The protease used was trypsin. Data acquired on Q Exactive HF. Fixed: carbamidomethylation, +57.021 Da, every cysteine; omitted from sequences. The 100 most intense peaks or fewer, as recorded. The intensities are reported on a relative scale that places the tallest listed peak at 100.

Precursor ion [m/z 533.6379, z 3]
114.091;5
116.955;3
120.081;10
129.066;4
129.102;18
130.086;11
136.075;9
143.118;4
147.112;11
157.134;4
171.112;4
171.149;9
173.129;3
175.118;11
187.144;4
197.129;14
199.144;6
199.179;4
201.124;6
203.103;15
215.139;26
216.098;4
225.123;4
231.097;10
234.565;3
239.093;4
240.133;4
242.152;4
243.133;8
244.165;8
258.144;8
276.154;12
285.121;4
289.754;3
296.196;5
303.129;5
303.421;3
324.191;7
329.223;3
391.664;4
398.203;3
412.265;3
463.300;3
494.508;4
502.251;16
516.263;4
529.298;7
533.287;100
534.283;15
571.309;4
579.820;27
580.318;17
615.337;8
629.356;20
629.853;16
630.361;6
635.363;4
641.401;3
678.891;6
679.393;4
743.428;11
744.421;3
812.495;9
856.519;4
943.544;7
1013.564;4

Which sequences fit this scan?
ELVVTNSIKLPEEK
ID confidence: confident

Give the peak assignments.
y1-18 at 129.102 | y1-17 at 130.086 | y1 at 147.112 | internal VV-28 at 171.149 | internal VT-28 at 173.129 | internal VV at 199.144 | internal VT at 201.124 | y3^2 at 203.103 | a2 at 215.139 | internal TN at 216.098 | b2-18 at 225.123 | b2 at 243.133 | y2-18 at 258.144 | y2 at 276.154 | internal TNS-18 at 285.121 | internal TNS at 303.129 | b3-18 at 324.191 | y4 at 502.251 | y9^2 at 529.298 | y10-17^2 at 571.309 | y10^2 at 579.820 | y10^2 13C at 580.318 | y5 at 615.337 | y11^2 at 629.356 | y11^2 13C at 629.853 | y12^2 at 678.891 | y12^2 13C at 679.393 | y6 at 743.428 | y7 at 856.519 | y8 at 943.544

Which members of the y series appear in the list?
y1, y2, y3, y4, y5, y6, y7, y8, y9, y10, y11 and y12.

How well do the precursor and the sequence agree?
The theoretical value, m/z 533.6382, yields a relative error of -0.5 ppm.